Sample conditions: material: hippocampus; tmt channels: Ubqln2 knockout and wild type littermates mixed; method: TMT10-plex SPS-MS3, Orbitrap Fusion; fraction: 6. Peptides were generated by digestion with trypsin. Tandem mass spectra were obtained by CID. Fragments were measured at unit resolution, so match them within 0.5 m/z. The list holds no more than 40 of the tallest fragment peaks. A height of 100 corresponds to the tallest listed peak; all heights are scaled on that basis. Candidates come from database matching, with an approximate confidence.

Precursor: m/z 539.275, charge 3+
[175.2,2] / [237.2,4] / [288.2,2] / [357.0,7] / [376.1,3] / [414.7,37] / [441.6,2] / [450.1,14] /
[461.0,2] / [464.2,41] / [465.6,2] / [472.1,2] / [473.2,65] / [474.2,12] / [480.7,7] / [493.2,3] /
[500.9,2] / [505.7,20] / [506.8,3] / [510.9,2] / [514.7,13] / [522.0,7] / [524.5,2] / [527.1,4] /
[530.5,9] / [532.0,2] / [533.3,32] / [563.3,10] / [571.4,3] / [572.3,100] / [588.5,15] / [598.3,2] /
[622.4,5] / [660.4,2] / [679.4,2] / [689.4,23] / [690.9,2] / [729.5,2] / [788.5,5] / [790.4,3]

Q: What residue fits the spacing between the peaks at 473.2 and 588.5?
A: Here the gap is 115.3, a match for aspartate (D) with its residue mass of 115.0.

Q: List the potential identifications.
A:
1. [TMT6plex]-AC[Carbamidomethyl]HDDVTDPK[TMT6plex]	confident, 99%

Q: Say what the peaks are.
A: 376.1: y1; 473.2: y2; 237.2: y2 2+; 588.5: y3; 689.4: y4; 788.5: y5; 598.3: b3; 414.7: b5 2+; 464.2: b6 2+; 514.7: b7 2+; 572.3: b8 2+; 571.4: y3-NH3; 505.7: b7-H2O 2+; 563.3: b8-H2O 2+; 533.3: precursor-H2O 3+; 474.2: y2 iso1